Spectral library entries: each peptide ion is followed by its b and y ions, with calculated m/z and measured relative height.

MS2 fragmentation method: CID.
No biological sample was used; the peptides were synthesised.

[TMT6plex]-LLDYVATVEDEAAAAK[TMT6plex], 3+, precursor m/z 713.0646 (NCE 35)
376.276/97.8 <y1>
447.313/100.0 <y2>
517.272/2.2 <y8 2+>
518.350/52.2 <y3>
571.365/2.2 <b3>
589.387/23.9 <y4>
617.330/8.7 <y10 2+>
652.848/2.2 <y11 2+>
660.424/10.9 <y5>
702.383/4.3 <y12 2+>
789.467/2.2 <y6>
833.497/6.5 <b5>
904.494/6.5 <y7>
1005.582/4.3 <b7>
1033.536/2.2 <y8>
1104.650/8.7 <b8>
1233.693/4.3 <b9>

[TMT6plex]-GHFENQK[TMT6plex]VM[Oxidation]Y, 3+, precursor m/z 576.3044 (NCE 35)
286.163/1.8 <b3 2+>
329.117/16.4 <y2>
350.684/9.1 <b4 2+>
407.706/12.7 <b5 2+>
424.251/14.6 <b2>
428.185/16.4 <y3>
471.735/14.6 <b6 2+>
514.276/5.5 <y6 2+>
650.364/32.7 <b7 2+>
652.331/5.5 <y8 2+>
700.362/100.0 <b4>
773.416/3.6 <b9 2+>
785.443/9.1 <y4>
814.405/3.6 <b5>
913.501/1.8 <y5>
1027.544/1.8 <y6>

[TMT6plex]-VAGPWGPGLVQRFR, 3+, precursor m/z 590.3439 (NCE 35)
175.119/6.0 <y1>
239.648/4.0 <y3 2+>
303.677/3.0 <y4 2+>
322.187/9.0 <y2>
329.239/20.0 <b1>
353.211/3.0 <y5 2+>
400.276/19.0 <b2>
409.753/4.0 <y6 2+>
438.264/2.0 <y7 2+>
457.297/56.0 <b3>
478.288/34.0 <y3>
486.791/20.0 <y8 2+>
515.301/26.0 <y9 2+>
554.350/9.0 <b4>
606.347/9.0 <y4>
608.341/3.0 <y10 2+>
656.867/17.0 <y11 2+>
685.378/37.0 <y12 2+>
705.415/10.0 <y5>
720.897/100.0 <y13 2+>
724.422/49.0 <b12 2+>
740.429/42.0 <b5>
797.451/99.0 <b6>
818.500/5.0 <y6>
875.521/4.0 <y7>
951.525/15.0 <b8>
972.574/5.0 <y8>
1029.595/3.0 <y9>
1064.609/4.0 <b9>
1163.677/2.0 <b10>
1291.736/1.0 <b11>

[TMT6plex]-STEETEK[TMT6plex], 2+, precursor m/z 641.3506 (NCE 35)
317.202/30.0 <b1>
368.208/1.0 <y4 2+>
376.276/86.0 <y1>
418.250/17.0 <b2>
483.253/2.0 <y6 2+>
505.318/31.0 <y2>
547.292/90.0 <b3>
606.366/100.0 <y3>
676.335/85.0 <b4>
735.409/92.0 <y4>
777.383/29.0 <b5>
864.451/35.0 <y5>
906.425/84.0 <b6>
965.499/71.0 <y6>

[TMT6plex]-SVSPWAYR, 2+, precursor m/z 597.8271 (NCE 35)
175.119/12.0 <y1>
317.202/27.0 <b1>
338.182/6.0 <y2>
409.219/6.0 <y3>
416.271/25.0 <b2>
503.303/52.0 <b3>
692.352/32.0 <y5>
779.383/41.0 <y6>
786.435/44.0 <b5>
857.472/100.0 <b6>
878.452/30.0 <y7>
1020.535/42.0 <b7>

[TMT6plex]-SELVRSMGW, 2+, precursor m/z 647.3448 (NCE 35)
205.097/13.0 <y1>
262.119/33.0 <y2>
317.202/24.0 <b1>
368.184/3.0 <y6 2+>
393.159/5.0 <y3>
407.753/81.0 <b5 2+>
424.726/2.0 <y7 2+>
446.245/83.0 <b2>
451.269/32.0 <b6 2+>
480.191/9.0 <y4>
489.247/2.0 <y8 2+>
516.789/35.0 <b7 2+>
545.300/100.0 <b8 2+>
559.329/86.0 <b3>
636.292/20.0 <y5>
658.397/67.0 <b4>
735.361/30.0 <y6>
814.498/11.0 <b5>
848.445/86.0 <y7>
901.530/3.0 <b6>
977.487/37.0 <y8>
1032.571/5.0 <b7>
1089.592/11.0 <b8>

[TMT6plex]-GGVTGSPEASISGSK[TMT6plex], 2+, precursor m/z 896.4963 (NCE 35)
287.192/5.0 <b1>
344.213/17.0 <b2>
376.276/24.0 <y1>
443.282/31.0 <b3>
463.308/9.0 <y2>
520.329/26.0 <y3>
544.329/24.0 <b4>
552.809/3.0 <y9 2+>
601.351/30.0 <b5>
607.361/53.0 <y4>
624.835/3.0 <y11 2+>
688.383/79.0 <b6>
720.445/17.0 <y5>
724.893/2.0 <y13 2+>
753.404/2.0 <y14 2+>
785.435/4.0 <b7>
807.477/32.0 <y6>
878.514/77.0 <y7>
914.478/34.0 <b8>
985.515/19.0 <b9>
1007.557/5.0 <y8>
1072.547/22.0 <b10>
1104.610/100.0 <y9>
1185.631/23.0 <b11>
1191.642/20.0 <y10>
1248.663/34.0 <y11>
1272.663/15.0 <b12>
1329.685/5.0 <b13>
1349.711/37.0 <y12>
1416.717/12.0 <b14>
1448.779/4.0 <y13>
1505.801/7.0 <y14>

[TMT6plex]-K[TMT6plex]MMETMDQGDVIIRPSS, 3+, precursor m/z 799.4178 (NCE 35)
290.135/3.0 <y3>
294.218/5.0 <b1 2+>
359.738/4.0 <b2 2+>
386.240/2.0 <y7 2+>
425.258/6.0 <b3 2+>
446.236/10.0 <y4>
472.264/1.0 <y9 2+>
489.779/21.0 <b4 2+>
536.293/2.0 <y10 2+>
540.303/30.0 <b5 2+>
559.320/15.0 <y5>
587.428/6.0 <b1>
593.807/3.0 <y11 2+>
605.824/13.0 <b6 2+>
659.327/5.0 <y12 2+>
663.337/86.0 <b7 2+>
672.404/27.0 <y6>
709.851/6.0 <y13 2+>
718.469/9.0 <b2>
727.366/41.0 <b8 2+>
755.877/31.0 <b9 2+>
771.472/100.0 <y7>
774.372/8.0 <y14 2+>
813.391/80.0 <b10 2+>
849.509/6.0 <b3>
862.925/37.0 <b11 2+>
886.499/13.0 <y8>
905.413/3.0 <y16 2+>
919.467/17.0 <b12 2+>
943.521/30.0 <y9>
976.009/9.0 <b13 2+>
978.552/9.0 <b4>
1054.059/13.0 <b14 2+>
1071.579/32.0 <y10>
1079.599/6.0 <b5>
1102.586/2.0 <b15 2+>
1186.606/13.0 <y11>
1210.640/2.0 <b6>
1317.647/4.0 <y12>
1325.667/4.0 <b7>
1418.694/5.0 <y13>

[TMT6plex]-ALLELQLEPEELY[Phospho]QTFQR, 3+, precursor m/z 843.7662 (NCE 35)
301.207/2.0 <b1>
303.178/5.0 <y2>
340.180/1.0 <y5 2+>
414.291/3.0 <b2>
450.246/16.0 <y3>
518.237/2.0 <y7 2+>
527.375/5.0 <b3>
551.294/10.0 <y4>
582.758/4.0 <y8 2+>
647.279/6.0 <y9 2+>
656.418/24.0 <b4>
679.352/15.0 <y5>
695.806/90.0 <y10 2+>
760.327/20.0 <y11 2+>
769.502/22.0 <b5>
816.869/58.0 <y12 2+>
880.898/3.0 <y13 2+>
897.561/27.0 <b6>
922.382/17.0 <y6>
937.440/3.0 <y14 2+>
1001.962/7.0 <y15 2+>
1010.645/25.0 <b7>
1035.466/11.0 <y7>
1058.504/4.0 <y16 2+>
1115.046/3.0 <y17 2+>
1139.687/100.0 <b8>
1164.509/5.0 <y8>
1293.551/3.0 <y9>
1365.783/4.0 <b10>
1390.604/20.0 <y10>
1494.825/3.0 <b11>
1519.646/4.0 <y11>

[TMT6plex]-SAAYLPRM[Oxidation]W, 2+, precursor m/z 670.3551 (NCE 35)
205.097/3.0 <y1>
317.202/18.0 <b1>
352.133/7.0 <y2>
388.239/18.0 <b2>
459.276/33.0 <b3>
476.739/4.0 <y7 2+>
494.793/72.0 <b7 2+>
508.234/4.0 <y3>
512.258/5.0 <y8 2+>
568.310/66.0 <b8 2+>
605.286/29.0 <y4>
622.340/48.0 <b4>
718.370/12.0 <y5>
735.424/100.0 <b5>
832.477/3.0 <b6>
881.434/21.0 <y6>
952.471/13.0 <y7>
988.578/7.0 <b7>
1023.508/15.0 <y8>
1135.613/2.0 <b8>

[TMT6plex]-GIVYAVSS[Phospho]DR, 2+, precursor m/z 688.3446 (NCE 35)
287.192/26.0 <b1>
290.146/72.0 <y2>
322.126/5.0 <y5 2+>
357.645/4.0 <y6 2+>
400.276/43.0 <b2>
439.176/15.0 <y7 2+>
457.144/24.0 <y3>
488.710/32.0 <y8 2+>
499.344/62.0 <b3>
544.176/41.0 <y4>
545.252/24.0 <y9 2+>
643.245/48.0 <y5>
662.407/90.0 <b4>
714.282/27.0 <y6>
733.445/59.0 <b5>
832.513/100.0 <b6>
877.345/36.0 <y7>
919.545/37.0 <b7>
976.414/12.0 <y8>
1086.543/20.0 <b8>
1089.498/18.0 <y9>
1201.570/67.0 <b9>

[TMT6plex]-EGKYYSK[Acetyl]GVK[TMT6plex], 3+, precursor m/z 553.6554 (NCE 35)
272.668/2.0 <b3 2+>
351.739/7.0 <y4 2+>
354.200/2.0 <b4 2+>
359.213/3.0 <b1>
376.276/41.0 <y1>
395.255/6.0 <y5 2+>
416.234/3.0 <b2>
435.732/5.0 <b5 2+>
475.344/17.0 <y2>
476.787/8.0 <y6 2+>
479.248/2.0 <b6 2+>
532.366/100.0 <y3>
544.329/14.0 <b3>
564.300/6.0 <b7 2+>
592.811/3.0 <b8 2+>
642.345/10.0 <b9 2+>
702.471/12.0 <y4>
707.393/8.0 <b4>
789.503/11.0 <y5>
870.456/8.0 <b5>
952.567/1.0 <y6>
957.488/2.0 <b6>

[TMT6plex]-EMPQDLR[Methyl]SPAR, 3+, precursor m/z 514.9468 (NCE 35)
175.119/2.0 <y1>
343.209/1.0 <y3>
357.224/100.0 <y6 2+>
359.213/1.0 <b1>
430.241/3.0 <y4>
490.253/4.0 <b2>
557.300/1.0 <b7 2+>
592.814/2.0 <y10 2+>
684.861/6.0 <b10 2+>
830.392/32.0 <b5>